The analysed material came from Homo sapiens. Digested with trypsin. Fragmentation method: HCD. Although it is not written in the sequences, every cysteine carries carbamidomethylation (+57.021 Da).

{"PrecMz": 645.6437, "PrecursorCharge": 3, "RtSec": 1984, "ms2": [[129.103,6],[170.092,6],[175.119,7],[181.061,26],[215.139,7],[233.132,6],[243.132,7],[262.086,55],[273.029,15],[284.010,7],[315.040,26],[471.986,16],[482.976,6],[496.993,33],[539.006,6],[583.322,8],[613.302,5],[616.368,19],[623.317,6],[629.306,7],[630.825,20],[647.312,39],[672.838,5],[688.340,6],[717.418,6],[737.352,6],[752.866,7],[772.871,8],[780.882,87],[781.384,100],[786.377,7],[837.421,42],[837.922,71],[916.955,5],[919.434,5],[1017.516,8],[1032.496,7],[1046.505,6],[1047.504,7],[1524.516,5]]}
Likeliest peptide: NM[Oxidation]IGQDDRNMQITINR (confidence 90%)
Molecular formula: C76H131N27O28S2 | Calculated monoisotopic mass: 1933.9098 Da | Mass error: -0.3 ppm | From protein: von Willebrand factor A domain-containing protein 8 (VWA8, A3KMH1) | Precursor neutral mass: 1933.909 Da | Residues the ladder does not order: N1-M2, G4-Q5, D7-Q11, I12-N15
Ion assignments:
  175.12 y1+
  262.09 b2+
  616.37 y5+
  630.83 y10++
  688.34 y11++
  780.88 y13++
  781.38 y13++ isotope
  837.42 y14++
  837.92 y14++ isotope